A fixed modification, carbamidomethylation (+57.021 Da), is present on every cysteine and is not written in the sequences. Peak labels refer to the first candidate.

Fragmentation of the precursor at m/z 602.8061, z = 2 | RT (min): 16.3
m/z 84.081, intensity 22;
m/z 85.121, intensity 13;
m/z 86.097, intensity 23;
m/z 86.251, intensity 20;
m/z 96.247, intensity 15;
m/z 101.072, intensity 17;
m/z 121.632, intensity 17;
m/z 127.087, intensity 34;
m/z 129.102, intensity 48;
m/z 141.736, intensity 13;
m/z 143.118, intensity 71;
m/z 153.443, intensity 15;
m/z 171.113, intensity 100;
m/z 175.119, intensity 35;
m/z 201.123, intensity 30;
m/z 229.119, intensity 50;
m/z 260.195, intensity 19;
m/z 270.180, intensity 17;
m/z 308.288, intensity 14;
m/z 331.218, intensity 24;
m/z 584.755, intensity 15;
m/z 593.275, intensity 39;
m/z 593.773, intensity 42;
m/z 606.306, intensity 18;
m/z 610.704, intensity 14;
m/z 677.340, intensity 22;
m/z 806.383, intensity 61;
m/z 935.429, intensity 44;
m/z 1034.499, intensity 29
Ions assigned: 606.306 y6; 677.340 y7 +A; 806.383 y8 +E; 935.429 y9 +E; 1034.499 y10 +V; 171.113 b2 +AV; 270.180 b3 +V; 129.102 y1-H2O; 143.118 a2; 201.123 internal VE-CO; 229.119 internal VE; 84.081 immonium K-NH3
Candidate sequences:
1) AVVEEAGSSVEK (prob. 90%)
Chemical formula: C50H85N13O21 | Calculated mass: 1203.5983 Da | Error: -0.5 ppm | Species: Aspergillus brasiliensis | Order not shown by the fragments: A1-V2, G7-K12

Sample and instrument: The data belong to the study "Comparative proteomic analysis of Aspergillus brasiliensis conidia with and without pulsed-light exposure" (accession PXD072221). The sample material stems from Aspergillus brasiliensis CBS 101740. Proteins briefly migrated in SDS-PAGE, excised as a single band, cysteines alkylated, trypsin digested; label-free LC-MS/MS on a Q Exactive HF. Sample conditions: strain: CBS 101740; material: conidia; treatment: pulsed light; dose: 1.24 J/cm2. Peptides were produced with trypsin as the protease. Data were collected on Q Exactive HF.